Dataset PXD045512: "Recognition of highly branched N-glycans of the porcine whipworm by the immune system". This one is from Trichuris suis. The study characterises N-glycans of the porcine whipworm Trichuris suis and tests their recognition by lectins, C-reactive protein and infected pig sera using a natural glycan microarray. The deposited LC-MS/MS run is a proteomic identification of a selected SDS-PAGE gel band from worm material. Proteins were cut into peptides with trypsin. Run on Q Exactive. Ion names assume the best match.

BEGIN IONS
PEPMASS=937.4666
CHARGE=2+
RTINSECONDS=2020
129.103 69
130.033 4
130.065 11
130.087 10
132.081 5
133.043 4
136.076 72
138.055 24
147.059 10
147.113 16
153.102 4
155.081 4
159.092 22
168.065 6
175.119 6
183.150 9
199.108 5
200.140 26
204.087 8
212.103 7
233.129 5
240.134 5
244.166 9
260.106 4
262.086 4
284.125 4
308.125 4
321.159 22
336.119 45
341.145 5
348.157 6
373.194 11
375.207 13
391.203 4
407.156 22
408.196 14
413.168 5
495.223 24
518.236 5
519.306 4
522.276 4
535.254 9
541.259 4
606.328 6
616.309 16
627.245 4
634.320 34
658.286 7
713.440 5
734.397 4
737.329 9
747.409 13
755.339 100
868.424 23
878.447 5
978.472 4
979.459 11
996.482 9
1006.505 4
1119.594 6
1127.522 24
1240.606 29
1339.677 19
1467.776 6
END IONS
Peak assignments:
129.103 → y1-H2O
130.087 → y1-NH3
136.076 → Imm-Y
147.113 → y1
200.140 → int(AK)
260.106 → int(MQ)
262.086 → int(SC[+71.0371])
308.125 → a3
321.159 → y2
336.119 → b3
348.157 → int(PYS)
373.194 → int(LMQ)
407.156 → b4
408.196 → y3
495.223 → y4
535.254 → b5
606.328 → a6
616.309 → b6-H2O
634.320 → b6
658.286 → y5
737.329 → y6-H2O
747.409 → b7
755.339 → y6
868.424 → y7
878.447 → b8
978.472 → y8-H2O
979.459 → y8-NH3
996.482 → y8
1006.505 → b9
1119.594 → b10
1127.522 → y9
1240.606 → y10
1339.677 → y11
1467.776 → y12
Top candidate: DGYAKVLMQLPYSSC[+71.0371]K
Assignment confidence: 0.90
Theoretical neutral mass: 1872.9114 Da; Share of listed intensity explained: 77%; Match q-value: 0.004; Order not shown by the fragments: D1-Y3